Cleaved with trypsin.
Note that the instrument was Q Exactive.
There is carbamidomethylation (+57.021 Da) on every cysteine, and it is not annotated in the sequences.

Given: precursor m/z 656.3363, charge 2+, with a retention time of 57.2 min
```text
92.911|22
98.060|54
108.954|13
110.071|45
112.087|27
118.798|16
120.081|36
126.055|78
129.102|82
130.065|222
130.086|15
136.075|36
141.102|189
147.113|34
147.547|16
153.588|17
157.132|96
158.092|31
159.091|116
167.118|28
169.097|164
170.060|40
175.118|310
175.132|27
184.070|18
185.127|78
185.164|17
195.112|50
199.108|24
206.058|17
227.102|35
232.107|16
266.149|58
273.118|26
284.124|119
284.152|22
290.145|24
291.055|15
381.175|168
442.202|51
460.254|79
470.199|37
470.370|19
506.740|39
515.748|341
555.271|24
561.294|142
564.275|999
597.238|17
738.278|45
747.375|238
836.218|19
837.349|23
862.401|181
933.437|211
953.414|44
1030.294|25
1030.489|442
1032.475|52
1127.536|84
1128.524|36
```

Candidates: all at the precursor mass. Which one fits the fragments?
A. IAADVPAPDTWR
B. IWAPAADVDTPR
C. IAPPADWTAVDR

C. Match counts for b and y ions: 4 for A, 1 for B and 12 for C.

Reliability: near certain, 99%
Interpreted peaks: 112.087 -> immonium R-NH3, 141.102 -> AP-CO internal, 157.132 -> a2, 158.092 -> y1-NH3, 159.091 -> immonium W, 167.118 -> b2-H2O, 169.097 -> AP internal, 175.118 -> y1, 185.127 -> b2, 195.112 -> PP internal, 266.149 -> APP internal, 273.118 -> y2-NH3, 284.124 -> PAD internal, 290.145 -> y2, 381.175 -> PPAD internal, 460.254 -> y4, 470.199 -> PADW internal, 506.740 -> y9-H2O++, 515.748 -> y9++, 555.271 -> y10-H2O++, 561.294 -> y5, 564.275 -> y10++, 747.375 -> y6, 862.401 -> y7, 933.437 -> y8, 1030.489 -> y9, 1127.536 -> y10